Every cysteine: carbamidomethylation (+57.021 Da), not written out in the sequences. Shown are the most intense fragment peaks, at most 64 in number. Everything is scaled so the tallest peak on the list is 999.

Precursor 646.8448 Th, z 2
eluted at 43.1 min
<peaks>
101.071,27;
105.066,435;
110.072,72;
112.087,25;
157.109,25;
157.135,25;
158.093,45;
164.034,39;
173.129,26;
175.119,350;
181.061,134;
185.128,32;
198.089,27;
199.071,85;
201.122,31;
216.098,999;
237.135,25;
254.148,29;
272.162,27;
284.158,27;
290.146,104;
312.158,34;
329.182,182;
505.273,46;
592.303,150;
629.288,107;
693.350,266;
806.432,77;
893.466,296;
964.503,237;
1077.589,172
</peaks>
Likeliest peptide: SQLASLTSGSVSR, very high
Theoretical neutral mass: 1291.6732 Da; Explained intensity: 77%; Bond coverage: 8 of 12; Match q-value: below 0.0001; Order not shown by the fragments: S1-Q2, G9-S12
Peak annotations: 175.119 = y_1 +R, 505.273 = y_5, 592.303 = y_6 +S, 693.350 = y_7 +T, 806.432 = y_8 +L, 893.466 = y_9 +S, 964.503 = y_10 +A, 1077.589 = y_11 +L, 216.098 = b_2 +SQ, 329.182 = b_3 +L, 157.109 = y_1-18, 158.093 = y_1-17, 198.089 = b_2-18, 199.071 = b_2-17, 312.158 = b_3-17, 157.135 = int(LA-28), 173.129 = int(SL-28), 185.128 = int(LA), 201.122 = int(SL), 254.148 = int(LAS-18), 272.162 = int(LAS), 101.071 = immonium Q, 112.087 = immonium R-17

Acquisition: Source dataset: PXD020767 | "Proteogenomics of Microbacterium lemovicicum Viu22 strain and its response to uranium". Organism of origin: Microbacterium sp. LEw-1055. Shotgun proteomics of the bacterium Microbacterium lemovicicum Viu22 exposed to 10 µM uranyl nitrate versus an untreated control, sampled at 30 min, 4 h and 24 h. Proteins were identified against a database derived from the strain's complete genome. Conditions of this sample: strain: Viu22. The proteins underwent trypsin digestion. What were the spectra measured on? Q Exactive HF.